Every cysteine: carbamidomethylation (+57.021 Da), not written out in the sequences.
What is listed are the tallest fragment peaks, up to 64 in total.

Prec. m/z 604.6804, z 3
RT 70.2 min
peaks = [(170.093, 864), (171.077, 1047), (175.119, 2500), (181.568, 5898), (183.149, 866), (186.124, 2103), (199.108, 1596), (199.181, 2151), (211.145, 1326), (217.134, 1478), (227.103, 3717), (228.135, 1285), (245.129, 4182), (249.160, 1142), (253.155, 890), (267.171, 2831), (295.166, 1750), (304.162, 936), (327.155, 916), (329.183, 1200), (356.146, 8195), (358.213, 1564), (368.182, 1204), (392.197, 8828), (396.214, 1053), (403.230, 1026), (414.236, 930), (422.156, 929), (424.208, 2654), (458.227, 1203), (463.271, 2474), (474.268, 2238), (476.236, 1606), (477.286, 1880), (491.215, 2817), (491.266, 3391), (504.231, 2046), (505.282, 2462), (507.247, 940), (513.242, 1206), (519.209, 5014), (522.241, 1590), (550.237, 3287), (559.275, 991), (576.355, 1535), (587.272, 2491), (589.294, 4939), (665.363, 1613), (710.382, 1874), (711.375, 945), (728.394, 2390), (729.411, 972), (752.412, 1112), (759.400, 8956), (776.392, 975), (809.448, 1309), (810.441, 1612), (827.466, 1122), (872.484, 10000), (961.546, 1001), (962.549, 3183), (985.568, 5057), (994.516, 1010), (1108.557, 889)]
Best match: QTVATLNVLIK[Acetyl]DK[Acetyl]ER (fairly confident)
Modified residues: acetylation on K11 and acetylation on K13 | Molecular formula: C79H138N22O26 | Calculated monoisotopic mass: 1811.0153 Da | Error: +2.3 ppm | Protein: Eukaryotic translation initiation factor 3 subunit J (HCR1, Q05775) | Position in protein: 195-209
Annotation: y(1) = 175.12; y(2) = 304.16; b(3) = 329.18; y(3) = 474.27; y(4) = 589.29; b(7)-18 = 710.38; b(7)-17 = 711.38; b(7) = 728.39; y(5) = 759.40; b(8)-18 = 809.45; b(8)-17 = 810.44; b(8) = 827.47; y(6) = 872.48; y(7) = 985.57

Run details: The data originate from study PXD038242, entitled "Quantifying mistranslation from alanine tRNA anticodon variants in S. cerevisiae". Material from Saccharomyces cerevisiae was analysed. Recorded for this sample: material: cells; medium: medium lacking leucine and uracil. Digestion of the proteins employed trypsin. Instrument: Orbitrap Eclipse; fragmentation: HCD.